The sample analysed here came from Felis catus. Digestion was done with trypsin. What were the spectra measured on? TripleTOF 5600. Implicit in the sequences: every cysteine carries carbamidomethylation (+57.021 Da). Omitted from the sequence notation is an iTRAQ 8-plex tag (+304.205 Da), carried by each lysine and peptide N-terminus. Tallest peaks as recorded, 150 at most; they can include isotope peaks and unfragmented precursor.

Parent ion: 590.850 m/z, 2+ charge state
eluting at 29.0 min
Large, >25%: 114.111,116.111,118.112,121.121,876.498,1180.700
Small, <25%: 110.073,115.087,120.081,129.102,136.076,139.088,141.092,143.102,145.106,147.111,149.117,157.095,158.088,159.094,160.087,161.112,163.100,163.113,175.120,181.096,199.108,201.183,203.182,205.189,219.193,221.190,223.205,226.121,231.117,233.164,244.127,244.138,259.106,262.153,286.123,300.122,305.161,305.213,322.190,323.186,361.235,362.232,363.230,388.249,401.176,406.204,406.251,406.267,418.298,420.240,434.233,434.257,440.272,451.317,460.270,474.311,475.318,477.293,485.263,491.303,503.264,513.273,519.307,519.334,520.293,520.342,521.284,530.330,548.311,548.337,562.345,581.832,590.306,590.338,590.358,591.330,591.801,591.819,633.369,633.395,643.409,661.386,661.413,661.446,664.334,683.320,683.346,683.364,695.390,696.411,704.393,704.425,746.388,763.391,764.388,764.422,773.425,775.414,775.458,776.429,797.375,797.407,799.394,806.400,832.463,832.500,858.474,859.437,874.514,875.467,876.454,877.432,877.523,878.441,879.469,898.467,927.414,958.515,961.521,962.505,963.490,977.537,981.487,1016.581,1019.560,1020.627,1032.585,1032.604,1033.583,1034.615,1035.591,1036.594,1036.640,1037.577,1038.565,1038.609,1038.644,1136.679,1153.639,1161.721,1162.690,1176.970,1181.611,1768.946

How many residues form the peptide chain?
The peptide is 8 residues long.

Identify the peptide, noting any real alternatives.
TAALPTFR
Chance of being right: 0.99
Competing matches: -

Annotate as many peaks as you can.
- tag reporter, 114.111
- tag reporter, 116.111
- tag reporter, 118.112
- tag reporter, 121.121
- y1, 175.120
- y2-NH3, 305.161
- intact tag, 305.213
- y2, 322.190
- y3-NH3, 406.204
- b1, 406.267
- b2, 477.293
- y4-NH3, 503.264
- y4, 520.293
- a3, 520.342
- b3-H2O, 530.330
- b3, 548.337
- y5, 633.369
- b4-H2O, 643.409
- b4, 661.413
- y6, 704.425
- y7, 775.458
- prec, 1180.700

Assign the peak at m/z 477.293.
Ion b2 is the peak at m/z 477.293: the first 2 residues (TA), charge 1+.

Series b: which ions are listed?
b1, b2, b3 and b4.

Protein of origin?
Cell cycle control protein (TMEM30B, A0ABI7YLN8), residues 256 to 263.